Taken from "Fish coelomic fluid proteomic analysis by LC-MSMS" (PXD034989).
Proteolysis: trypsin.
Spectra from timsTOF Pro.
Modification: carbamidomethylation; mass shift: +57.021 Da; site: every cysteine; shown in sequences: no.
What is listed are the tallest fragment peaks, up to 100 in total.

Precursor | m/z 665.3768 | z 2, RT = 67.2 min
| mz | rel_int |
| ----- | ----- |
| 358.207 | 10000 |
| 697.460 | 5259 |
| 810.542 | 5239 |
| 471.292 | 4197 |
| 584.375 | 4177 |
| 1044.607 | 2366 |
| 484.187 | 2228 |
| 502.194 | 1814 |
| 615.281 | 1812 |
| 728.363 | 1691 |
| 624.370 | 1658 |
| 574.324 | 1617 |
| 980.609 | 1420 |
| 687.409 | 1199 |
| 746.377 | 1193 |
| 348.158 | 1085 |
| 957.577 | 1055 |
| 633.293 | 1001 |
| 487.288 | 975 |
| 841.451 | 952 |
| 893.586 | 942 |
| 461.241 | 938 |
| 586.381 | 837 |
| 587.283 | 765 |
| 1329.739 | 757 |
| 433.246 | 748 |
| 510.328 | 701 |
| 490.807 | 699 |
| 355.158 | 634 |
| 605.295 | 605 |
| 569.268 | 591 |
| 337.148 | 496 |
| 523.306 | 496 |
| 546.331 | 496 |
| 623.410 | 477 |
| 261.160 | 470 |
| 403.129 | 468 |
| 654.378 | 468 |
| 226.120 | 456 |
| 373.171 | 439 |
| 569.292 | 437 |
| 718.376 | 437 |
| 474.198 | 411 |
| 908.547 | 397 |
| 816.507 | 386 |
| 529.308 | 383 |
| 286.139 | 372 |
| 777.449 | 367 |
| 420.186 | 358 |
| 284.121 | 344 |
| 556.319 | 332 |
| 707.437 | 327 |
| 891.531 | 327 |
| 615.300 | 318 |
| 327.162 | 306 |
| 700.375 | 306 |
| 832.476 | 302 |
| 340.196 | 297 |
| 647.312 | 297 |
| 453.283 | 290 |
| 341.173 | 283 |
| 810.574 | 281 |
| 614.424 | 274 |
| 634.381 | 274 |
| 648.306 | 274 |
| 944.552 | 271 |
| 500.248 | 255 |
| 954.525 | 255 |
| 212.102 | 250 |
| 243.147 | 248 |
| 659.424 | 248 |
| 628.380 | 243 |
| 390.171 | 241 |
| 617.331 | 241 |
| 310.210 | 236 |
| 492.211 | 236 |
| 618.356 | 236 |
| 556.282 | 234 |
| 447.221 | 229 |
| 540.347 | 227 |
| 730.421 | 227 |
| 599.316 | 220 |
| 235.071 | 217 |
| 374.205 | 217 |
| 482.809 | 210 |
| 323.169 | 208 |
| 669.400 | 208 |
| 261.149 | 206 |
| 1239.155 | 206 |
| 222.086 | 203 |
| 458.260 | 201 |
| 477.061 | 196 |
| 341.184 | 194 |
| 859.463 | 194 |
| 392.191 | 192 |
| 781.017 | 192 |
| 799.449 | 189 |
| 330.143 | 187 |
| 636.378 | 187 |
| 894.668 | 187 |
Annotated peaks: 358.207 y3, 471.292 y4, 584.375 y5, 697.460 y6, 810.542 y7, 957.577 y8, 1044.607 y9, 286.139 b3, 373.171 b4, 633.293 b6, 746.377 b7, 859.463 b8, 340.196 y3-H2O, 341.184 y3-NH3, 453.283 y4-H2O, 893.586 y8-CH4SO, 980.609 y9-CH4SO, 355.158 b4-H2O, 502.194 b5-H2O, 569.292 b6-CH4SO, 615.281 b6-H2O, 728.363 b7-H2O, 841.451 b8-H2O, 908.547 b9-CH4SO, 954.525 b9-H2O, 605.295 a6, 718.376 a7, 1329.739 p, 212.102 int. PN, 348.158 int. SM(ox)L, 461.241 int. SM(ox)LI
Likeliest peptide: EGVSM(ox)LILLPNK (0.99)
Chemical formula: C59H104N14O18S
Calculated monoisotopic mass: 1328.7374 Da
Intensity explained: 64%
Cleavages seen: 7 of 11
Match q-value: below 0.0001
Precursor neutral mass: 1328.739 Da
Order not shown by the fragments: E1-V3, P10-K12